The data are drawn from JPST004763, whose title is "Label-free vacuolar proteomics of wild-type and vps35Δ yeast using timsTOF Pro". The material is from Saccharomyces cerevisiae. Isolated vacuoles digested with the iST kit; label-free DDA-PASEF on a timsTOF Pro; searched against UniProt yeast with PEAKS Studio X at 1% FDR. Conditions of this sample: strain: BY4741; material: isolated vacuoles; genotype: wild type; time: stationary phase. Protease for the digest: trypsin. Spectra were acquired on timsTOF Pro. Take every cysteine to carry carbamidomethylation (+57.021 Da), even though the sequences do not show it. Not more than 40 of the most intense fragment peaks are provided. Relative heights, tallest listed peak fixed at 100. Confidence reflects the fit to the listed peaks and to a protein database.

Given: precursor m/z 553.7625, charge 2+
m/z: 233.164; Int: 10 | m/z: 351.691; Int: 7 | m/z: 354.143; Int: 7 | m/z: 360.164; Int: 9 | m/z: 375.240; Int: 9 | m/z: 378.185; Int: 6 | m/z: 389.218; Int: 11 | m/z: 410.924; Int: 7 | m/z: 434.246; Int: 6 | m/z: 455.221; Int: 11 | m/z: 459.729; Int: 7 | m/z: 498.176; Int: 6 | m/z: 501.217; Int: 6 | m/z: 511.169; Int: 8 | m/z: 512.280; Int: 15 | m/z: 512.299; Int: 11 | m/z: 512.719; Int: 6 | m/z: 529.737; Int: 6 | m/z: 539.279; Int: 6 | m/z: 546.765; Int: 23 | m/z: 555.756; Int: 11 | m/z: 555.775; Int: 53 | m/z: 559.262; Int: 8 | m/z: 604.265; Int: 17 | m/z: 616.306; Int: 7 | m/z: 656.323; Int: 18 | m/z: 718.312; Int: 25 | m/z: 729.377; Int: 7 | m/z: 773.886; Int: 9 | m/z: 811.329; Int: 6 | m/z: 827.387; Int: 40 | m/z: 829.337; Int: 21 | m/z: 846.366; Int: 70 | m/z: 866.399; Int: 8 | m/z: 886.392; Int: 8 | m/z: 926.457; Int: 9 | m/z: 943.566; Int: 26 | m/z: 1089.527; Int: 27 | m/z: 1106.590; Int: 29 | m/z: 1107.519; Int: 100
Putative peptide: FIQNQEDGR (confidence 0.90)
PTMs: none
Formula: C46H71N15O17
Calculated mass: 1105.5152 Da
Precursor mass error: -4.3 ppm
Intensity explained: 23%
Cleavages seen: 3 of 8
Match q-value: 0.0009
Protein: Tyrosine-protein phosphatase 1 (PTP1, P25044)
Taxon: Saccharomyces cerevisiae
Neutral mass: 1105.510 Da
Stretches of unproven order: F1-I2, Q5-R9
Peaks accounted for:
m/z: 233.164; Int: 10 "a2" | m/z: 351.691; Int: 7 "n/a" | m/z: 354.143; Int: 7 "n/a" | m/z: 360.164; Int: 9 "n/a" | m/z: 375.240; Int: 9 "n/a" | m/z: 378.185; Int: 6 "n/a" | m/z: 389.218; Int: 11 "b3" | m/z: 410.924; Int: 7 "n/a" | m/z: 434.246; Int: 6 "n/a" | m/z: 455.221; Int: 11 "n/a" | m/z: 459.729; Int: 7 "n/a" | m/z: 498.176; Int: 6 "n/a" | m/z: 501.217; Int: 6 "n/a" | m/z: 511.169; Int: 8 "n/a" | m/z: 512.280; Int: 15 "n/a" | m/z: 512.299; Int: 11 "n/a" | m/z: 512.719; Int: 6 "n/a" | m/z: 529.737; Int: 6 "n/a" | m/z: 539.279; Int: 6 "n/a" | m/z: 546.765; Int: 23 "n/a" | m/z: 555.756; Int: 11 "n/a" | m/z: 555.775; Int: 53 "n/a" | m/z: 559.262; Int: 8 "n/a" | m/z: 604.265; Int: 17 "y5" | m/z: 616.306; Int: 7 "n/a" | m/z: 656.323; Int: 18 "n/a" | m/z: 718.312; Int: 25 "y6" | m/z: 729.377; Int: 7 "n/a" | m/z: 773.886; Int: 9 "n/a" | m/z: 811.329; Int: 6 "n/a" | m/z: 827.387; Int: 40 "n/a" | m/z: 829.337; Int: 21 "y7-NH3" | m/z: 846.366; Int: 70 "y7" | m/z: 866.399; Int: 8 "n/a" | m/z: 886.392; Int: 8 "n/a" | m/z: 926.457; Int: 9 "n/a" | m/z: 943.566; Int: 26 "n/a" | m/z: 1089.527; Int: 27 "n/a" | m/z: 1106.590; Int: 29 "n/a" | m/z: 1107.519; Int: 100 "n/a"